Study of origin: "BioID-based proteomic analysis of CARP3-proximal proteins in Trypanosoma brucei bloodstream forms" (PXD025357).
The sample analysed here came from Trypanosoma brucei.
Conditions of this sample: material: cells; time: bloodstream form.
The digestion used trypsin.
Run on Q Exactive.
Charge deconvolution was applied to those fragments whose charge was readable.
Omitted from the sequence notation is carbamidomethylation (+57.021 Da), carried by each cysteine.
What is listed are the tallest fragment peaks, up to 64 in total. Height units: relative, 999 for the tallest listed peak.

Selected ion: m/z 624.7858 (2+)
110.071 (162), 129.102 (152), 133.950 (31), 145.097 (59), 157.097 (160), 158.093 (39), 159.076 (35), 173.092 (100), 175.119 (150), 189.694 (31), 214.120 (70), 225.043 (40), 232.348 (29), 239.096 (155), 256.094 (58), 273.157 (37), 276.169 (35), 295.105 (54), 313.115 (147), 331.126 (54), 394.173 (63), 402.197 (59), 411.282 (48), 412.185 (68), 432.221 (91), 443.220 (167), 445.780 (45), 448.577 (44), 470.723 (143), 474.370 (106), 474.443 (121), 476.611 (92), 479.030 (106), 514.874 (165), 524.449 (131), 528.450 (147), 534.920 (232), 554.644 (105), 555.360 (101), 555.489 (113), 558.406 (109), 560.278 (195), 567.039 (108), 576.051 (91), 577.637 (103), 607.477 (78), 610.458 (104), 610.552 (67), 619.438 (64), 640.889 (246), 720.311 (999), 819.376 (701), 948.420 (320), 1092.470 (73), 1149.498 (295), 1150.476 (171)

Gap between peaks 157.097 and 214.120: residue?
Delta = 57.023; match: glycine (G) (residue mass 57.021).

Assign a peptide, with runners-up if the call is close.
VGGSEVCQQER (prob. 99%)

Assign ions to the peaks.
y1 +R at 175.119; y3 +QE at 432.221; y4 +Q at 560.278; y5 +C at 720.311; y6 +V at 819.376; y7 +E at 948.420; y9 +GS at 1092.470; y10 +G at 1149.498; b2 +VG at 157.097; b3 +G at 214.120; y1-NH3 at 158.093; b5-H2O at 412.185; a2 at 129.102; internal-GGSE at 331.126

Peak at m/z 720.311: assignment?
The peak at m/z 720.311 comes from y5, that is, the last 5 residues (CQQER), charge 1+.

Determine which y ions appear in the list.
y1, y3, y4, y5, y6, y7, y9 and y10.